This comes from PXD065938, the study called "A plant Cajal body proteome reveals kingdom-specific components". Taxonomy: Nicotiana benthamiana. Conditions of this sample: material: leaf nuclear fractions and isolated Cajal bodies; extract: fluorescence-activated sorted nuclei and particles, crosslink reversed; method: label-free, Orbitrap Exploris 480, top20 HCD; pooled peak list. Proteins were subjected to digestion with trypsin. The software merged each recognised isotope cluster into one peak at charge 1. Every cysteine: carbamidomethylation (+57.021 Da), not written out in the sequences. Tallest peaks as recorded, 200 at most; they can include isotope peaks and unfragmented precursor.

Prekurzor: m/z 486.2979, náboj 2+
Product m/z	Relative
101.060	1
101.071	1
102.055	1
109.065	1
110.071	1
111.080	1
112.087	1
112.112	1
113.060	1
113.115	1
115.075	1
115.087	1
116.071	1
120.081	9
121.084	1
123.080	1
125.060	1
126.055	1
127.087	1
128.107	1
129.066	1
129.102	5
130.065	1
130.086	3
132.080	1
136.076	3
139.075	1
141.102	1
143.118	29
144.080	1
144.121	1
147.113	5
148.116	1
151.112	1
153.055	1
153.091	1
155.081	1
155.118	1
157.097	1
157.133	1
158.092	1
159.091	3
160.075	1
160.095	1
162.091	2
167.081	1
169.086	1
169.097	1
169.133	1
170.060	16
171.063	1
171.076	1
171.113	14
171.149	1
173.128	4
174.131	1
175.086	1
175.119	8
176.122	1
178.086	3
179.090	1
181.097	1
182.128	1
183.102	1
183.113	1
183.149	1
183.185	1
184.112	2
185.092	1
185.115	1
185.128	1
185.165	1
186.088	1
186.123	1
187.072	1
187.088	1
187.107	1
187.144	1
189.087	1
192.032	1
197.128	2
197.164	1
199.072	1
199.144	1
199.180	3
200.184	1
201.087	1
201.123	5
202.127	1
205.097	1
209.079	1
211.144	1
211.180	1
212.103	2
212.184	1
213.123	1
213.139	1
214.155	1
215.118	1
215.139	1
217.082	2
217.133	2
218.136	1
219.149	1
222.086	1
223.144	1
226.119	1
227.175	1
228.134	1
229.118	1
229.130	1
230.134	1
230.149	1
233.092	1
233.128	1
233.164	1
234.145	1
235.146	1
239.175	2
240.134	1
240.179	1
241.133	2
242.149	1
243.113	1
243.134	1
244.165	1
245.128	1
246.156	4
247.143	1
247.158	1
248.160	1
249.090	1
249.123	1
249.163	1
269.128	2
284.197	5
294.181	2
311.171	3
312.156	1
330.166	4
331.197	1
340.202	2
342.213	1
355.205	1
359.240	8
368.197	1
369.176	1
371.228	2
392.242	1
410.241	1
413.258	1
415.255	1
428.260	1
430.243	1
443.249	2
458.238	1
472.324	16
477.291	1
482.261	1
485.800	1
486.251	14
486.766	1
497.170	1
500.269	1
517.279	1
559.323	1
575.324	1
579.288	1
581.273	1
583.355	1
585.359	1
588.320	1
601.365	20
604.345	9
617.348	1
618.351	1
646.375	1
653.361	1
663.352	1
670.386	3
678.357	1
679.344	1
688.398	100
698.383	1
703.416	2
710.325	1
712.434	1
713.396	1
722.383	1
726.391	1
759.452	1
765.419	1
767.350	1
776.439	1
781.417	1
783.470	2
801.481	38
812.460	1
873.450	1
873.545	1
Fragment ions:
m/z 175.119: y1
m/z 246.156: y2
m/z 359.240: y3
m/z 472.324: y4
m/z 601.365: y5
m/z 688.398: y6
m/z 801.481: y7
m/z 171.113: b2
m/z 284.197: b3
m/z 371.228: b4
m/z 500.269: b5
m/z 158.092: y1-NH3
m/z 229.130: y2-NH3
m/z 342.213: y3-NH3
m/z 583.355: y5-H2O
m/z 670.386: y6-H2O
m/z 783.470: y7-H2O
m/z 392.242: y7-H2O++
m/z 482.261: b5-H2O
m/z 143.118: a2
m/z 477.291: precursor-H2O++
m/z 157.133: int. IA-CO
m/z 173.128: int. IS-CO
m/z 183.113: int. IS-H2O
m/z 185.128: int. IA
m/z 189.087: int. SE-CO
m/z 199.072: int. SE-H2O
m/z 199.180: int. LI-CO
m/z 201.123: int. IS
m/z 215.139: int. EI-CO
m/z 217.082: int. SE
m/z 227.175: int. LI
m/z 243.134: int. EI
m/z 312.156: int. ISE-H2O
m/z 330.166: int. ISE
m/z 443.249: int. LISE
m/z 102.055: imm E
m/z 112.087: imm R-NH3
m/z 144.121: a2 iso1
m/z 174.131: int. IS-CO iso1
m/z 176.122: y1 iso1
m/z 200.184: int. LI-CO iso1
m/z 202.127: int. IS iso1
m/z 230.134: y2-NH3 iso1
m/z 247.158: y2 iso1
Rank 1: GLISEIIAR
Estimated confidence: 0.99
Monoisotopic mass: 970.5811 Da | Backbone bonds with an ion: 7 of 8 | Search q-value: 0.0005 | Precursor neutral mass: 970.581 Da | Order taken from the database: G1-L2